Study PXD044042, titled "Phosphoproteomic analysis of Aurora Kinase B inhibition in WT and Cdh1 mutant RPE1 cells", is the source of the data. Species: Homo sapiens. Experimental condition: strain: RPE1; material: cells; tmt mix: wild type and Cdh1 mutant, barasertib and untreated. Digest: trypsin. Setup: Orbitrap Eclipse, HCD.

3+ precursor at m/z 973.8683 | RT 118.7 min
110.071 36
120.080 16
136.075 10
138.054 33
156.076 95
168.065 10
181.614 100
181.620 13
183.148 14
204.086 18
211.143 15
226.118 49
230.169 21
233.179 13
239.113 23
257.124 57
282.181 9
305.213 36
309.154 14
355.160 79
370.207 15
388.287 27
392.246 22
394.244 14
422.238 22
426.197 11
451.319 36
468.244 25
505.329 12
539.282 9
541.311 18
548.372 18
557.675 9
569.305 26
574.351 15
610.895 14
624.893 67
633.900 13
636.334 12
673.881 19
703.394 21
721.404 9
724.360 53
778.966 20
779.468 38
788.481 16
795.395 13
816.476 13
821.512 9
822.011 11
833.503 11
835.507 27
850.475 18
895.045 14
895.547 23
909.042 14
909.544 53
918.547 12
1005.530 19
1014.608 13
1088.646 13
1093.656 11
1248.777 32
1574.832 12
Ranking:
1) (tmtpro)-SIS(ph)EIK(tmtpro)PPNLFPLAPQEITH (confident, 99%)
Mods: a TMTpro tag on the N-terminus, phosphorylation on S3 and a TMTpro tag on K6; Chemical formula: C119[13C]14H214N27[15N]4O39P; Calculated monoisotopic mass: 2918.5804 Da; Precursor mass error: +0.9 ppm; Intensity explained: 56%; Bond coverage: 9 of 19; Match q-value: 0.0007; From protein: Cytosolic purine 5'-nucleotidase (NT5C2, P49902); Neutral mass: 2918.583 Da; Termini: one end was not made by the enzyme
Labelled peaks:
mz,ion
156.08,y1+
257.12,y2+
370.21,y3+
724.36,y6+
795.40,y7+
1005.53,y9+
392.25,b1+
505.33,b2+
673.88,b6++
239.11,y2-H2O+
574.35,b3-H3PO4+
703.39,b4-H3PO4+
816.48,b5-H3PO4+
1248.78,b6-H3PO4+
624.89,b6-H3PO4++
778.97,b9-H3PO4++
835.51,b10-H3PO4++
909.04,b11-H3PO4++
282.18,internal-PLA
309.15,internal-PPN
355.16,internal-PQE
422.24,internal-PPNL
426.20,internal-APQE
468.24,internal-PQEI
569.31,internal-PPNLF
636.33,internal-PLAPQE
110.07,Imm-H
120.08,Imm-F
305.21,intact tag
779.47,b9-H3PO4++ isotope